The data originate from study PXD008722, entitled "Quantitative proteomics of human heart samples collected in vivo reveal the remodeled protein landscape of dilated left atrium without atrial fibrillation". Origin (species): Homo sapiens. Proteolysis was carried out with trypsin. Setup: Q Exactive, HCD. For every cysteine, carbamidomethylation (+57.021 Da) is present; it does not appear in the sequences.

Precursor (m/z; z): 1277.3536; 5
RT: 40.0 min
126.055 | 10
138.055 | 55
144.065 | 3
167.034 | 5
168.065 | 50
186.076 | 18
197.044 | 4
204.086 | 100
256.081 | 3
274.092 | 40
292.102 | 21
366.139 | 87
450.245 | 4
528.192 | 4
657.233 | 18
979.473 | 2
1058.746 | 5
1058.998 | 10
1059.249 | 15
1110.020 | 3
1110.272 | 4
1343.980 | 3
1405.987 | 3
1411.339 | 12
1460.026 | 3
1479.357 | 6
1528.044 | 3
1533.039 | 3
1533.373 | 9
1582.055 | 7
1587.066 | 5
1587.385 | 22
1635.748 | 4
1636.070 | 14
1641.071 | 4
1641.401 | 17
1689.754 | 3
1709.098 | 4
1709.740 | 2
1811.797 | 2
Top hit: no reliable match
Neutral mass: 6381.732 Da